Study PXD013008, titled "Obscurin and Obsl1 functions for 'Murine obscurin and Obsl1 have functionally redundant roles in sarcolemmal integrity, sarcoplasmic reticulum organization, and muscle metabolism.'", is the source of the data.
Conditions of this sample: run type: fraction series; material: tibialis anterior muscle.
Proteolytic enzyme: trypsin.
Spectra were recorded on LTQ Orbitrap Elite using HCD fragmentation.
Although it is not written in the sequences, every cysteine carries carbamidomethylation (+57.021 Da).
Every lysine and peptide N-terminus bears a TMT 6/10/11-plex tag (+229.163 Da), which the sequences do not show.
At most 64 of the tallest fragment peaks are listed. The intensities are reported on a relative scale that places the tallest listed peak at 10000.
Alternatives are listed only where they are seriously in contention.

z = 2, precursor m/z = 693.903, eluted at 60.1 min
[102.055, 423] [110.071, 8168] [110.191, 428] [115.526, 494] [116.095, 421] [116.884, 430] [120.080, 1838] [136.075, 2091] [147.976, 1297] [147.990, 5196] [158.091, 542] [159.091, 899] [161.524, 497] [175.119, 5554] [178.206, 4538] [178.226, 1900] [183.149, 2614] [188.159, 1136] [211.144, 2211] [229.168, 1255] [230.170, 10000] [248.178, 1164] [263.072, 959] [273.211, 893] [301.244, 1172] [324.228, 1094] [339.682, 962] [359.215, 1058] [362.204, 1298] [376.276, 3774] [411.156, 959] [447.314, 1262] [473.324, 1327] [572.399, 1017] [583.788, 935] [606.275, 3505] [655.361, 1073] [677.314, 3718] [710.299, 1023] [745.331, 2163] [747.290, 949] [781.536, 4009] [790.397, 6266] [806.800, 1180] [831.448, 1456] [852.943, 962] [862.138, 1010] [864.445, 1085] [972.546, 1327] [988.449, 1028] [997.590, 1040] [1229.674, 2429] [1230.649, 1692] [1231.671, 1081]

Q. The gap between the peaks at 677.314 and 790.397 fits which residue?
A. Here the gap is 113.083, a match for leucine or isoleucine (L/I) with its residue mass of 113.084.

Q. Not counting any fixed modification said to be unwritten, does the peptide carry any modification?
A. No, there is none to report.

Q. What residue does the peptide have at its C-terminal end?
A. Arginine, symbol R.

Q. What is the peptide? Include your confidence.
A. CTDALPLLVR, confident

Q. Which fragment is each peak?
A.
y1-NH3: 158.091
y1: 175.119
whole tag: 230.170
int(LPL): 324.228
a1: 362.204
b3: 606.275
b4: 677.314
y7: 781.536
b5: 790.397
y9: 997.590

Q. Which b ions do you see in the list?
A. b3, b4 and b5.

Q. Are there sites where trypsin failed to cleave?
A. Missed sites: 0.

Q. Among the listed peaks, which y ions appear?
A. y1, y7 and y9.